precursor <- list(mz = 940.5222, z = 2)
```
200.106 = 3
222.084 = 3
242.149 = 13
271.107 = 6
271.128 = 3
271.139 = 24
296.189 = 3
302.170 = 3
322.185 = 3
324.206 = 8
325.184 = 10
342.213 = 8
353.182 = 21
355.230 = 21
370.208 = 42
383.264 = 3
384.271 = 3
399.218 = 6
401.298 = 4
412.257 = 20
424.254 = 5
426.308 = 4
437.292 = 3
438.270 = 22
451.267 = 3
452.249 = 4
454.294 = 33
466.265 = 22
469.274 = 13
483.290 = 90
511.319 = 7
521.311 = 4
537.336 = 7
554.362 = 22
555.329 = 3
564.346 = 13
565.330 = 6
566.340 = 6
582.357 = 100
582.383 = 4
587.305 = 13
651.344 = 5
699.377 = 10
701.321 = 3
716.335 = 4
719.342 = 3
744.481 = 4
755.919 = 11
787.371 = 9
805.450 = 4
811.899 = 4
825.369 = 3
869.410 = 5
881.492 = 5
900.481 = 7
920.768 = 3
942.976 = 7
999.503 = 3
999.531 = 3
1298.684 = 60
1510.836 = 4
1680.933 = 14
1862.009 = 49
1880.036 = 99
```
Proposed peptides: {"QAAVLVPTTVLAEQHFR": "very strong"}
Precursor mass error: -0.9 ppm
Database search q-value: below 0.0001
Protein: Transcription-repair-coupling factor (mfd, A0AAX0WQL0)
Position in protein: 575-591
Organism: Akkermansia muciniphila
Neutral mass: 1879.030 Da
What each peak is: 322.185 y2; 587.305 y4; 716.335 y5; 787.371 y6; 900.481 y7; 999.531 y8; 1298.684 y11; 699.377 y12^2+; 1510.836 y13; 755.919 y13^2+; 805.450 y14^2+; 1680.933 y15; 200.106 b2; 271.139 b3; 370.208 b4; 483.290 b5; 582.357 b6; 881.492 b9; 353.182 b4-17; 466.265 b5-17; 564.346 b6-18; 565.330 b6-17; 342.213 a4; 554.362 a6; 1880.036 precursor; 242.149 int(AAV); 302.170 int(TTV); 355.230 int(AAVL); 383.264 int(AVLV)

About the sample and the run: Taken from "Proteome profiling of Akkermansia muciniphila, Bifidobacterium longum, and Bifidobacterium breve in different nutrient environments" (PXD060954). The sample material stems from Akkermansia muciniphila ATCC BAA-835. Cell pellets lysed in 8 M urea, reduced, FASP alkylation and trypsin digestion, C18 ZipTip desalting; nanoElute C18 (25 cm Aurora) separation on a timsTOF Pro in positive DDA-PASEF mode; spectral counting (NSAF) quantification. Sample details: strain: ATCC BAA-835; treatment: monoculture; medium: BHI base medium; material: cell pellet; time: 24 h. Digestion of the proteins employed trypsin. Source instrument: timsTOF Pro.